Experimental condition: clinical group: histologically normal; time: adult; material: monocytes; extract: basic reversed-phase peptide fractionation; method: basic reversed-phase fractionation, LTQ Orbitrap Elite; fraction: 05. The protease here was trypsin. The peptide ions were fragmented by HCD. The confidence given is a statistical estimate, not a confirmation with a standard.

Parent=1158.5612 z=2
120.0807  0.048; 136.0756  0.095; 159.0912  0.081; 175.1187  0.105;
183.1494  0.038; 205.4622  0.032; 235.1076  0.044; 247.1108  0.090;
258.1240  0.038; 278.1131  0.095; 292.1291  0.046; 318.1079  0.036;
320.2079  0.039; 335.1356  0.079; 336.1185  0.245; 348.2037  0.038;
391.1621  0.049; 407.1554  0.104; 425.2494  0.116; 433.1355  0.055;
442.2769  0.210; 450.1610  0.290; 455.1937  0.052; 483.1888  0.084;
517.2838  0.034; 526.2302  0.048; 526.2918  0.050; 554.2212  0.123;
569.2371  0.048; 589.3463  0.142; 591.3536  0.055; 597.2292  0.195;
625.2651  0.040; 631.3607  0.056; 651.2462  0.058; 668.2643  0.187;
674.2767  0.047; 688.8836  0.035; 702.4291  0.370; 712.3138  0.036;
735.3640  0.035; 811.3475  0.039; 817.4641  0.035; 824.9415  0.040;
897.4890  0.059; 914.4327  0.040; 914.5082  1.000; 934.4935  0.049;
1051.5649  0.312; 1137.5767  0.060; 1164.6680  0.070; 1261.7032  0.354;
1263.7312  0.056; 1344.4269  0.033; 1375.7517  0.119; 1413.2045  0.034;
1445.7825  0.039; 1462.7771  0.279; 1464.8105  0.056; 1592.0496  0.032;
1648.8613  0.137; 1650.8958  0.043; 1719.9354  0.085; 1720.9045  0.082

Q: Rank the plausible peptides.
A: {"(carb)-AYGDFAWSNPLHPDIFPGLR": "99%"}

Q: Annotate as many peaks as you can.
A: 914.51 (y8) | 702.43 (y6) | 1261.70 (y11) | 1051.56 (y9) | 450.16 (b4) | 1462.78 (y13) | 336.12 (int(YGD)) | 442.28 (y4) | 597.23 (b5) | 668.26 (b6) | 589.35 (y5) | 1648.86 (y14) | 1375.75 (y12) | 425.25 (y4-17) | 175.12 (y1) | 278.11 (b2) | 136.08 (Y immonium) | 483.19 (int(YGDF)) | 159.09 (W immonium) | 335.14 (b3) | 897.49 (y8-17) | 631.36 (y11^2) | 391.16 (int(GDFA)) | 120.08 (F immonium) | 569.24 (a5) | 824.94 (y14^2) | 258.12 (int(AW)) | 348.20 (int(PLH)) | 817.46 (y7)

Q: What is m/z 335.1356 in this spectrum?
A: m/z 335.1356, ion b3, the first 3 residues (AYG), charge 1+.